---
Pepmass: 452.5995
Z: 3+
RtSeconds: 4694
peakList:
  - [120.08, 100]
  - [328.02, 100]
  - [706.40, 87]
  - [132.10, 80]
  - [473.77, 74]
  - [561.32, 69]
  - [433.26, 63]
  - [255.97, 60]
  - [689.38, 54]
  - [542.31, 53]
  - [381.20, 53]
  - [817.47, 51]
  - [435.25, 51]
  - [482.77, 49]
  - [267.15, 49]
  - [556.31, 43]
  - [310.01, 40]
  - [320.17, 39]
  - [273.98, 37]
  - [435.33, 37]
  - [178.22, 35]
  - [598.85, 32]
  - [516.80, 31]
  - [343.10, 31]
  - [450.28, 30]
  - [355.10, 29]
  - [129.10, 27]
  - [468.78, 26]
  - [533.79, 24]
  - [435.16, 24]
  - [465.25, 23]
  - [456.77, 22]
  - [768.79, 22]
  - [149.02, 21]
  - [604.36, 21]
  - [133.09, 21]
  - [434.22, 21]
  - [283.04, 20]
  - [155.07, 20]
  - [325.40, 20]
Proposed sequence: RYLQAGKFFLL - 99%
Backbone bonds with an ion: 8 of 10; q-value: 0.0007; Source protein: WD repeat-containing protein 19 (WDR19, Q8NEZ3); Protein positions: 1022-1032; Organism: Homo sapiens
Identified fragments:
| m/z | ion |
|---|---|
| 120.08 | imm. F |
| 132.10 | y(1) |
| 320.17 | b(2) |
| 433.26 | b(3) |
| 473.77 | b(8)-H2O²⁺ |
| 482.77 | b(8)²⁺ |
| 556.31 | b(9)²⁺ |
| 561.32 | b(4) |
| 689.38 | b(6) |
| 817.47 | b(7) |

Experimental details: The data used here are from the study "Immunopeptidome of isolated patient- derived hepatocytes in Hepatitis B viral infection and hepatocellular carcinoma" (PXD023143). The biological material was derived from Homo sapiens. No enzymatic digestion preceded the measurement of these peptides. Acquisition: HCD on Orbitrap Fusion Lumos.